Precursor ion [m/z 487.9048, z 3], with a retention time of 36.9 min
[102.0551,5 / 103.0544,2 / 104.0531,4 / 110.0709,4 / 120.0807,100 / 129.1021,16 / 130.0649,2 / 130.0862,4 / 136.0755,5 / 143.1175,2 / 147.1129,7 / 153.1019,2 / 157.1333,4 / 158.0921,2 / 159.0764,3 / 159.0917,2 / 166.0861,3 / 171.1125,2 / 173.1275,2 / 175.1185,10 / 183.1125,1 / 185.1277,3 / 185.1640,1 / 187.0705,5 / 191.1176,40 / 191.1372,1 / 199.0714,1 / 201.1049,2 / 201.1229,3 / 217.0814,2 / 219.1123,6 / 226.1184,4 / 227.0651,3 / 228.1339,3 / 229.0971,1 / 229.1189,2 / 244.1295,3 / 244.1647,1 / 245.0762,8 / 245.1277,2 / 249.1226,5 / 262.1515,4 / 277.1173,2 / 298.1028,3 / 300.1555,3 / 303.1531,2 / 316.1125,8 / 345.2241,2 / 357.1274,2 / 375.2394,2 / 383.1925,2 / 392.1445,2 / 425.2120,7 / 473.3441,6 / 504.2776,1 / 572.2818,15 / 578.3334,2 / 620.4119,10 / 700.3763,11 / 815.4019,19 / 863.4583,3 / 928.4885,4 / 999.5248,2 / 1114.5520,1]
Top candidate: AFEDAIDKFYSR
Assignment confidence: near certain
Modifications: none
Monoisotopic mass: 1460.6936 Da
Explained intensity: 74%
Backbone bonds with an ion: 10 of 11
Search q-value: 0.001
Source protein: Hexosyltransferase (PCOR1329_LOCUS71434, A0ABN9X1P6)
Stretches of unproven order: A1-F2
Peak annotations: {"102.0551": "E immonium", "120.0807": "F immonium", "136.0755": "Y immonium", "157.1333": "int(AI-CO)", "158.0921": "y_1-NH3", "159.0764": "int(DA-CO)", "175.1185": "y_1", "185.1277": "int(AI)", "187.0705": "int(DA)", "191.1176": "a_2", "201.1049": "b_2-H2O", "201.1229": "int(ID-CO)", "217.0814": "int(ED-CO)", "219.1123": "b_2", "227.0651": "int(ED-H2O)", "229.1189": "int(ID)", "244.1295": "int(DK)", "245.0762": "int(ED)", "249.1226": "int(FE-CO)", "262.1515": "y_2", "277.1173": "int(FE)", "298.1028": "int(EDA-H2O)", "300.1555": "int(DAI)", "316.1125": "int(EDA)", "392.1445": "int(FED)", "425.2120": "y_3", "504.2776": "int(IDKF)", "572.2818": "y_4", "700.3763": "y_5", "815.4019": "y_6", "928.4885": "y_7", "999.5248": "y_8", "1114.5520": "y_9"}

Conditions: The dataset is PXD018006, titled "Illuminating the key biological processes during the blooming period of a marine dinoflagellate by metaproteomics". The sample was taken from Prorocentrum donghaiense. Experimental condition: material: cells (field phytoplankton); setting: coastal sea, dinoflagellate bloom area; extract: tryptic peptides, high-pH reversed-phase fraction. Digest: trypsin. Data were collected with HCD fragmentation on Q Exactive HF.